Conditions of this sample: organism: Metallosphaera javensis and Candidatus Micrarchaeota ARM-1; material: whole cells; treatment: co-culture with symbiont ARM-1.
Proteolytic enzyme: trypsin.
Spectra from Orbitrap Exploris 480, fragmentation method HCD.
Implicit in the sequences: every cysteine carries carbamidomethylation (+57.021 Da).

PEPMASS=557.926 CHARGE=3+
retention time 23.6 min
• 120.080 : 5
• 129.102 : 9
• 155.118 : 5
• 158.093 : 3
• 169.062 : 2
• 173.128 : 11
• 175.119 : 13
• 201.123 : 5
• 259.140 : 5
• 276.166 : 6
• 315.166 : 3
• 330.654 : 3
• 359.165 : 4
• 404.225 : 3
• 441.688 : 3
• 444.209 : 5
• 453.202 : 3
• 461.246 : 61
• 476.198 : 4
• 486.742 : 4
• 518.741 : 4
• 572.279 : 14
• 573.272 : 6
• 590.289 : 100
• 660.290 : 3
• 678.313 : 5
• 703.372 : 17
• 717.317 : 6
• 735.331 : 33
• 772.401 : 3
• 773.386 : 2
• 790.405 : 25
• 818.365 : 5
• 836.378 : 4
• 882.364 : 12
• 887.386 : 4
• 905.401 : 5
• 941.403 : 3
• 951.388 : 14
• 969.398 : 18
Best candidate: KGEFESGM[Oxidation]SLEGQTR (99%)
Chemical formula: C68H110N20O27S; Theoretical neutral mass: 1670.7570 Da; Intensity explained: 89%; Backbone bonds with an ion: 10 of 14; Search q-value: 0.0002; Stretches of unproven order: K1-E3, F4-S6
Labelled peaks: 120.080 [imm F], 158.093 [y1-NH3], 173.128 [internal SL-CO], 175.119 [y1], 201.123 [internal SL], 259.140 [y2-NH3], 276.166 [y2], 315.166 [b3], 330.654 [b6-H2O 2+], 359.165 [b7-H2O 2+], 404.225 [y3], 441.688 [b8 2+], 461.246 [y4], 476.198 [b9-H2O 2+], 572.279 [y5-H2O], 573.272 [b5-H2O], 590.289 [y5], 678.313 [b6], 703.372 [y6], 717.317 [b7-H2O], 735.331 [b7], 772.401 [y7-H2O], 790.405 [y7], 818.365 [b8-CH4SO], 882.364 [b8], 905.401 [b9-CH4SO], 941.403 [a9], 951.388 [b9-H2O], 969.398 [b9]